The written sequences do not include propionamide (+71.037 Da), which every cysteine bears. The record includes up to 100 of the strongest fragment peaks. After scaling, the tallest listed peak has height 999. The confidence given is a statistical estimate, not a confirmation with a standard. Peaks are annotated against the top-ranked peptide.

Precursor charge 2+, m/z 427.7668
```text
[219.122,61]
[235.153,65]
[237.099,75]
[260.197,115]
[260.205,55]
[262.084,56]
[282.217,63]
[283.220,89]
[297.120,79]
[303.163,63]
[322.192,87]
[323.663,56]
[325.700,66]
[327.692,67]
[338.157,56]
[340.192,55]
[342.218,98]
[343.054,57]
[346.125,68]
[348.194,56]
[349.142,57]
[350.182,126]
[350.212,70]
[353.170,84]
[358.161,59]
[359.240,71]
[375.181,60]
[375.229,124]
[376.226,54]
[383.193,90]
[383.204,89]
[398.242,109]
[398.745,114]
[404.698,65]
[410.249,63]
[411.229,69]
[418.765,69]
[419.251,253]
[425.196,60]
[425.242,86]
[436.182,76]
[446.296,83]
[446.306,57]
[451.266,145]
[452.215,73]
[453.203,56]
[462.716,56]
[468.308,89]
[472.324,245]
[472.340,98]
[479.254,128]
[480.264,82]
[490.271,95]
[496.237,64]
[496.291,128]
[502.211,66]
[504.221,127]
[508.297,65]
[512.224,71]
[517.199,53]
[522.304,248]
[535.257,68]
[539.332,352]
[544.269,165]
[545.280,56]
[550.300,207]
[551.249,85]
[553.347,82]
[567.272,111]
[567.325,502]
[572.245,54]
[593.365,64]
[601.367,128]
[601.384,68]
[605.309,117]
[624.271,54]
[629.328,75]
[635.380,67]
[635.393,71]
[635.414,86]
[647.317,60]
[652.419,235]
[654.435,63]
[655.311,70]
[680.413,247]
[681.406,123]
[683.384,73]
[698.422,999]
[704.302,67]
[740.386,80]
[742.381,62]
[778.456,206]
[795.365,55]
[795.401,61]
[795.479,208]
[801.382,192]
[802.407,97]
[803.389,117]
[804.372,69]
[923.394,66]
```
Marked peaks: 359.240 (y3), 383.204 (b3), 419.251 (prec-NH3²⁺), 472.324 (y4), 496.291 (b4), 539.332 (a5), 550.300 (b5-NH3), 567.325 (b5), 601.367 (y5), 652.419 (a6), 680.413 (b6), 698.422 (y6)
Best candidate: RPELALR (secure)
Chemical formula: C37H67N13O10
Calculated monoisotopic mass: 853.5134 Da
Intensity explained: 32%
Backbone bonds with an ion: 6 of 6
Source protein: Chronophin (PDXP, Q96GD0)
Residues: 65-71
Observed mass: 853.519 Da
Stretches of unproven order: none

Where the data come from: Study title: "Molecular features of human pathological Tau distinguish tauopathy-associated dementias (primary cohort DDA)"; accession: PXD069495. Sample organism: Homo sapiens. Experimental condition: material: cerebral cortex; clinical group: Alzheimer disease; extract: sarkosyl-insoluble fraction. Cleaved with trypsin. MS used: timsTOF Pro.